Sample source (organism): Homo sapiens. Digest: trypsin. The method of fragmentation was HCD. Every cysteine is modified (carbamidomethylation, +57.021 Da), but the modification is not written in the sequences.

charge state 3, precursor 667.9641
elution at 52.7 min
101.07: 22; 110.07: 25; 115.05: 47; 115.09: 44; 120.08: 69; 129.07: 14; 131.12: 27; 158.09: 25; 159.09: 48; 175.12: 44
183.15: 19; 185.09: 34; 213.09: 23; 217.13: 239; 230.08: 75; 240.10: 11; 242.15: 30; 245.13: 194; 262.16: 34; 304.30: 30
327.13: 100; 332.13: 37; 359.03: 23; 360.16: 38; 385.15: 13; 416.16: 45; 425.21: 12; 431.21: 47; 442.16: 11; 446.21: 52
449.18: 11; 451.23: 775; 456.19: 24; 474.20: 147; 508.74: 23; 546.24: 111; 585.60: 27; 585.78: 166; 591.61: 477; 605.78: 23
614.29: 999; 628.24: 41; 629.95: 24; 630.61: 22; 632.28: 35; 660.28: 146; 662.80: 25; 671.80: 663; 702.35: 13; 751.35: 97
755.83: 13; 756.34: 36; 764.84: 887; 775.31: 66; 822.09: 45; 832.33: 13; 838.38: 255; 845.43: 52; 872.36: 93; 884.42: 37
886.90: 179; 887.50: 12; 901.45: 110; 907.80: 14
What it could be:
1) GGDPFWDGPGDPMRGGPMR, probability 99%
Precursor error: +4.2 ppm
Bonds covered: 10 of 18
Organism: Homo sapiens
Neutral mass: 2000.870 Da
Order taken from the database: P9-G10, P12-M18
Ions assigned: y12^2 614.29; y14^2 764.84; y8^2 451.23; y13^2 671.80; y16^3 591.61; y15^2 838.38; int(PF-CO) 217.13; int(PF) 245.13; y16^2 886.90; y11^2 585.78; b5 474.20; b6 660.28; int(DPFW) 546.24; y8 901.45; b4 327.13; b3 230.08; F immonium 120.08; b7 775.31; a5 446.21; W immonium 159.09; int(PFW) 431.21; b2 115.05; y1 175.12; int(DPF) 360.16; y8-NH3 884.42; y14-NH3^2 756.34; a6 632.28; int(DP-CO) 185.09; y1-NH3 158.09; y13-H2O^2 662.80; y17^3 629.95; b5-H2O 456.19; y9^2 508.74; y12-NH3^2 605.78; int(DP) 213.09; y14-H2O^2 755.83; b8 832.33; int(FWD) 449.18